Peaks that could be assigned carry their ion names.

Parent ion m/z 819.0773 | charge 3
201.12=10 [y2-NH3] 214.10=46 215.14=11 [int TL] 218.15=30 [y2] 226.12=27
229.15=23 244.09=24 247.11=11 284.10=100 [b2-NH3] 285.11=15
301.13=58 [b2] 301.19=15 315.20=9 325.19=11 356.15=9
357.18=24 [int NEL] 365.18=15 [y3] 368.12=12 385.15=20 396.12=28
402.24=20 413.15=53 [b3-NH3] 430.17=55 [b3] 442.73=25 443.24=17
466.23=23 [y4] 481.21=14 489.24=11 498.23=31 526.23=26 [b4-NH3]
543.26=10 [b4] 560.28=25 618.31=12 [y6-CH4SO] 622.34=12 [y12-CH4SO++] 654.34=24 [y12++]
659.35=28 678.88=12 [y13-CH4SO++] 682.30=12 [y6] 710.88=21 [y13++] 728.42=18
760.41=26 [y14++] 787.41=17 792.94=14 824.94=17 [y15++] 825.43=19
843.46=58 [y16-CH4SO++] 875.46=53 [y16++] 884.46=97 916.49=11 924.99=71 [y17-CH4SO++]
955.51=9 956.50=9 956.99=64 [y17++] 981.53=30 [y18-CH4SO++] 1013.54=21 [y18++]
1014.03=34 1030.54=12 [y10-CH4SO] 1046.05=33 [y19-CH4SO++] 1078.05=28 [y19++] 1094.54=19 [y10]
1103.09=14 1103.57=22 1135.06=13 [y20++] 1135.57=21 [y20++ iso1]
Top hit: WNELYTEVLGRPTTLSETM(+15.99)AK
Estimated confidence: 0.99
Next best: none in contention
Calculated monoisotopic mass: 2454.2101 Da
Precursor mass error: -0.0 ppm
Explained intensity: 59%
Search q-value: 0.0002
Stretches of unproven order: G10-R11, P12-L15, S16-E17, A20-K21

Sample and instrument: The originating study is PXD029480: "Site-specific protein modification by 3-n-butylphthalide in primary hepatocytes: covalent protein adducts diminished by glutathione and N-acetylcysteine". In terms of species, the sample is from Rattus norvegicus. The enzyme used for digestion was trypsin. The measurements were made on Q Exactive HF-X.